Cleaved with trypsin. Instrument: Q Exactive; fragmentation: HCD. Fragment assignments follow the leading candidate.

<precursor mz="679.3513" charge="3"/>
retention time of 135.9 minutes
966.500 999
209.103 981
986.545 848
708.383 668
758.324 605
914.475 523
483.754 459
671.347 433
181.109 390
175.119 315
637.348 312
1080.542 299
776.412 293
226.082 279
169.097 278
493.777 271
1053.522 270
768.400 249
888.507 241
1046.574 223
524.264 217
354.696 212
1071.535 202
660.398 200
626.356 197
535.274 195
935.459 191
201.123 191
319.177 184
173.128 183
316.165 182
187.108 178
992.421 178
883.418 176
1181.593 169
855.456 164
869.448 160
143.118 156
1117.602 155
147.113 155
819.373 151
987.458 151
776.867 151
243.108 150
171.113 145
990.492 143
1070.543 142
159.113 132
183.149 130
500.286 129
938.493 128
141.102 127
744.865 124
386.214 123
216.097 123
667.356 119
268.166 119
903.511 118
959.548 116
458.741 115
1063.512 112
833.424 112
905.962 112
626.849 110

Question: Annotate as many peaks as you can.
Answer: {"y1": 175.119, "y5": 667.356, "y6": 768.400, "y7": 869.448, "y8": 966.500, "y8^2": 483.754, "y9": 1080.542, "y10": 1181.593, "y16^2": 914.475, "b2": 209.103, "b5": 524.264, "b6": 637.348, "b6^2": 319.177, "b7": 708.383, "b7^2": 354.696, "b8": 855.456, "b10": 1070.543, "y9-NH3": 1063.512, "y16-NH3^2": 905.962, "b9-H2O": 938.493, "b10-NH3": 1053.522, "a2": 181.109, "internal-AP-CO": 141.102, "internal-AP": 169.097, "internal-TN": 216.097, "internal-PAF": 316.165, "internal-PAFLA": 500.286}

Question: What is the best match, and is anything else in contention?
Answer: HAPAFLAFTNPTTNSYKR, 0.99

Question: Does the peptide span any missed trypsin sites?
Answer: The number of missed sites is 1: after K17.

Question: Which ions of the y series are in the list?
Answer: y1, y5, y6, y7, y8, y9, y10 and y16.

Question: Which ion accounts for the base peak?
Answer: The identity of the m/z 966.500 peak is y8: the last 8 residues (PTTNSYKR), charge 1+.